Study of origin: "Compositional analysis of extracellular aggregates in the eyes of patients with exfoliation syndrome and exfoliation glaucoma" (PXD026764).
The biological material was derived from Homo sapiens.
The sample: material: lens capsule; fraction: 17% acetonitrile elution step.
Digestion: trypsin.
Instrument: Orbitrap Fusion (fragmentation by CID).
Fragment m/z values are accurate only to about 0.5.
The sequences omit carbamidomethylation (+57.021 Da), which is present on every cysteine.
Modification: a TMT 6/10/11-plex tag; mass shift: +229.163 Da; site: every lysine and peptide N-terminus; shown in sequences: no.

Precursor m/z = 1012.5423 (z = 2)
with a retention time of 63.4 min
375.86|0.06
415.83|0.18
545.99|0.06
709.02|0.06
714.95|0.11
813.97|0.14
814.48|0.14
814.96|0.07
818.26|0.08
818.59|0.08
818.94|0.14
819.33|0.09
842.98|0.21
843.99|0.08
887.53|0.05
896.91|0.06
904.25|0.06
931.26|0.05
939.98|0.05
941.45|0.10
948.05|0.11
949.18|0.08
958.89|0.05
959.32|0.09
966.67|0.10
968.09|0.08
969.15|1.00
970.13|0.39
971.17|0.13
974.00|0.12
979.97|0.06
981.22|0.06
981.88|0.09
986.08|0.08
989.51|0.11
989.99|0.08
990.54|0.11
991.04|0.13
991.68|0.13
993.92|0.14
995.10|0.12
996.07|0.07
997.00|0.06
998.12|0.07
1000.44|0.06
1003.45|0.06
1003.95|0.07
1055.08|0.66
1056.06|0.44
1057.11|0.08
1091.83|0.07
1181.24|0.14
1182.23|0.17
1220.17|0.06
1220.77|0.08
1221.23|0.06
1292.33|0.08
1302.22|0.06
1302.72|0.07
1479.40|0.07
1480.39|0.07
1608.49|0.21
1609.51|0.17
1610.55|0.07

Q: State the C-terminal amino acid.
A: The residue is lysine (K).

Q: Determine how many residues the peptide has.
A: The peptide is 14 residues long.

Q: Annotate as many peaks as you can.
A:
* 375.86 = y1
* 415.83 = b2
* 545.99 = y3
* 709.02 = y4
* 714.95 = b5
* 842.98 = b6
* 843.99 = b6 iso1
* 969.15 = y6
* 970.13 = y6 iso1
* 1055.08 = b8
* 1056.06 = b8 iso1
* 1181.24 = y8
* 1292.33 = y9-NH3
* 1479.40 = y11
* 1480.39 = y11 iso1
* 1608.49 = y12
* 1609.51 = y12 iso1

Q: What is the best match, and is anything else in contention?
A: ADEGIQPDPYYGLK, probability 0.90

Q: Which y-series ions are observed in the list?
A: y1, y3, y4, y6, y8, y11 and y12.

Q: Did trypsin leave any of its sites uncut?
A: No.

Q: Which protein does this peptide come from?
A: Cell migration-inducing and hyaluronan-binding protein (CEMIP, Q8WUJ3), residues 128 to 141.